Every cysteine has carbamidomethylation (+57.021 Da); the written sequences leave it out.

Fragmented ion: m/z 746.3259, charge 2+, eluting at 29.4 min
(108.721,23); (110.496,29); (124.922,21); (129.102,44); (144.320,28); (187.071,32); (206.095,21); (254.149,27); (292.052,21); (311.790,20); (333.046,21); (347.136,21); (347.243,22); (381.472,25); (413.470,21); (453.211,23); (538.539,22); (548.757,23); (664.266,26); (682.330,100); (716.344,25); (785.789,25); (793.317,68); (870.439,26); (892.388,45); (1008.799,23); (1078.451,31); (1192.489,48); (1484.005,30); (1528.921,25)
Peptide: EGINGEVEEESN[Deamidated]GK (prob. 0.70); or other (prob. 0.30)
Observed mass: 1490.637 Da
Annotated peaks: 129.102 y1-H2O; 187.071 b2; 453.211 b5-H2O; 664.266 y6; 793.317 y7; 892.388 y8; 1078.451 y10; 1192.489 y11

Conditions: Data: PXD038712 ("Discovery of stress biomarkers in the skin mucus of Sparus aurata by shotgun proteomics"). Sample organism: Sparus aurata. Sample details: material: skin mucus; treatment: hypoxia. Digestion was done with trypsin. Tandem mass spectra were obtained on Q Exactive.